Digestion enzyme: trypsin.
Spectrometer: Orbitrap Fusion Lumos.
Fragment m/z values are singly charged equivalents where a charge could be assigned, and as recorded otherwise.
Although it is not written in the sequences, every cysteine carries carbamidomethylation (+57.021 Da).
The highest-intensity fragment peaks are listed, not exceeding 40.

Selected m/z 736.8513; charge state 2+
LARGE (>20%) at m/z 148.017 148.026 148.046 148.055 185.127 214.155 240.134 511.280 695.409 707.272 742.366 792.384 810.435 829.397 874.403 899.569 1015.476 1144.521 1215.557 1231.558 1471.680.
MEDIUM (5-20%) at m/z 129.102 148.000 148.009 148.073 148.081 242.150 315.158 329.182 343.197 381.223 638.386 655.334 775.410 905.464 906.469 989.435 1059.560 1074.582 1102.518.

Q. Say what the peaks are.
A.
y2 +CK[Label:13C(6)15N(2)] 315.158
y4 +PV 511.280
y6 +GS 655.334
y7 +S 742.366
y8 +S 829.397
y9 +W 1015.476
y10 +E 1144.521
y11 +A 1215.557
b4 329.182
b3-H2O 240.134

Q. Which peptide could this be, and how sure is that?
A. GSIAEWSSGSPVCK[Label:13C(6)15N(2)], probability 99%

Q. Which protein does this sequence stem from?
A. Sushi domain-containing protein 3 (SUSD3, Q96L08), residues 79 to 92.

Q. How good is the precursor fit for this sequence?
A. The error is +1.6 ppm, given a calculated m/z of 736.8501.

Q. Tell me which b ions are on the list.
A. b4.

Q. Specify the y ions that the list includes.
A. y2, y4, y6, y7, y8, y9, y10 and y11.